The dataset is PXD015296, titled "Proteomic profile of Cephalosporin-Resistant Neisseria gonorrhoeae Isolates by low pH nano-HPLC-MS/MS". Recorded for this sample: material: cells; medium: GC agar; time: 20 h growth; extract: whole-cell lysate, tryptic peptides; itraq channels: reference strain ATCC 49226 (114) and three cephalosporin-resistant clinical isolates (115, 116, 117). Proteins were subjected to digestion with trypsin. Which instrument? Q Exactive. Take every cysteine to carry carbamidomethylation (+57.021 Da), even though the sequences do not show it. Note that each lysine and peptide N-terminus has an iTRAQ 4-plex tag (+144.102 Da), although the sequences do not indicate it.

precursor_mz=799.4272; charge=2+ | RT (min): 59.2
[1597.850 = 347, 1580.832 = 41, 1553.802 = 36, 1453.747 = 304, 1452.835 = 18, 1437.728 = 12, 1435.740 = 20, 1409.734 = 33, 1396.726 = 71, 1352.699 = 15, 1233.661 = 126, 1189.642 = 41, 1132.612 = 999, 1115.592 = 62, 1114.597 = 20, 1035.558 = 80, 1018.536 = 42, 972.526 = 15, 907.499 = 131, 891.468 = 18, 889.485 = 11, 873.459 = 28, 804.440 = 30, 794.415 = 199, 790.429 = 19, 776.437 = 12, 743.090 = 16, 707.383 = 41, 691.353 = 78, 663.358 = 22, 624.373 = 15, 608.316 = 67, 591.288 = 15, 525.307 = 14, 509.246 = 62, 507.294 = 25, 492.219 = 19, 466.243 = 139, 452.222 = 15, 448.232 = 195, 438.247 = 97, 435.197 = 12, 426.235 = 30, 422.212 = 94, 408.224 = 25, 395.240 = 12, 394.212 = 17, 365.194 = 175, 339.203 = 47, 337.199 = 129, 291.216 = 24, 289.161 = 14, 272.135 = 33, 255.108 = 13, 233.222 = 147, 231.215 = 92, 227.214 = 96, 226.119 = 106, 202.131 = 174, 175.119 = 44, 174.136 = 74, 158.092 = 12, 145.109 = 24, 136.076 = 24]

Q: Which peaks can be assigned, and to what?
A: 175.119 y1; 289.161 y2; 452.222 y3; 509.246 y4; 608.316 y5; 707.383 y6; 794.415 y7; 907.499 y8; 1035.558 y9; 1132.612 y10; 1233.661 y11; 1396.726 y12; 202.131 b1; 365.194 b2; 466.243 b3; 691.353 b5; 804.440 b6; 891.468 b7; 158.092 y1-NH3; 272.135 y2-NH3; 435.197 y3-NH3; 492.219 y4-NH3; 591.288 y5-NH3; 889.485 y8-H2O; 1018.536 y9-NH3; 1114.597 y10-H2O; 1115.592 y10-NH3; 448.232 b3-H2O; 873.459 b7-H2O; 972.526 b8-H2O; 174.136 a1; 337.199 a2; 438.247 a3; 663.358 a5; 776.437 a6; 1597.850 p; 226.119 int(PQ); 339.203 int(PQI); 426.235 int(PQIS); 525.307 int(PQISV); 624.373 int(PQISVV); 136.076 Imm-Y; 145.109 whole tag

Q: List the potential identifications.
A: GYTPQISVVGYNR (prob. 99%)

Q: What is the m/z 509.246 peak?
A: The identity of the m/z 509.246 peak is y4: the last 4 residues (GYNR), charge 1+.